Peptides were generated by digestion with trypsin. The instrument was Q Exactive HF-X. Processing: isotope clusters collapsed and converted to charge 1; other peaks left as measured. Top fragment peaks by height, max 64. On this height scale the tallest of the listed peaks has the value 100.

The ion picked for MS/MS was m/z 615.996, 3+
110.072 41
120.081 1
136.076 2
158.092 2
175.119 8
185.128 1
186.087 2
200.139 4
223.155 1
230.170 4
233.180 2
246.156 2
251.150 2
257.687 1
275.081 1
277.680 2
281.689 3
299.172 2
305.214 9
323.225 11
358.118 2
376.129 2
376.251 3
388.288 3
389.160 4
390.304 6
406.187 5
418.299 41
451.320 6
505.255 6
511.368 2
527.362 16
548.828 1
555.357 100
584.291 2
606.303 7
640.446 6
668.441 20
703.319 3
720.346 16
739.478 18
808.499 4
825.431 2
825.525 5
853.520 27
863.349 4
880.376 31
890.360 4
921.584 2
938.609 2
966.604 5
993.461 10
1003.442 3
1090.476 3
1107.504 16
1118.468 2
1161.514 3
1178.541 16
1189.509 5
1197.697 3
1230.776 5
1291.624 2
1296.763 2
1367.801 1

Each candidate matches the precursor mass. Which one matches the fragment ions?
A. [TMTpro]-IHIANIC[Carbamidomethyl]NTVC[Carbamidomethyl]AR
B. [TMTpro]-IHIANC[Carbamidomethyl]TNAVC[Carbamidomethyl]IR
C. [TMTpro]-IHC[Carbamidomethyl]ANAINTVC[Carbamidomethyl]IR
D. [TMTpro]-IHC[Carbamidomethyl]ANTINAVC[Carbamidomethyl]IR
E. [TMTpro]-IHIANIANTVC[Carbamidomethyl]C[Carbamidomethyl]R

A ([TMTpro]-IHIANIC[Carbamidomethyl]NTVC[Carbamidomethyl]AR).

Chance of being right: 0.99
Assigned peaks: 110.072 is imm. H; 158.092 is y1-NH3; 175.119 is y1; 185.128 is internal IA; 186.087 is internal AN; 223.155 is internal HI-CO; 246.156 is y2; 251.150 is internal HI; 275.081 is internal C[Carbamidomethyl]N; 299.172 is internal IAN; 305.214 is whole tag; 358.118 is internal C[Carbamidomethyl]NT-H2O; 376.129 is internal C[Carbamidomethyl]NT; 389.160 is y3-NH3; 390.304 is a1; 406.187 is y3; 418.299 is b1; 505.255 is y4; 527.362 is a2; 555.357 is b2; 606.303 is y5; 640.446 is a3; 668.441 is b3; 703.319 is y6-NH3; 720.346 is y6; 739.478 is b4; 825.525 is a5; 853.520 is b5; 863.349 is y7-NH3; 880.376 is y7; 938.609 is a6; 966.604 is b6; 993.461 is y8; 1090.476 is y9-NH3; 1107.504 is y9; 1161.514 is y10-NH3; 1178.541 is y10; 1291.624 is y11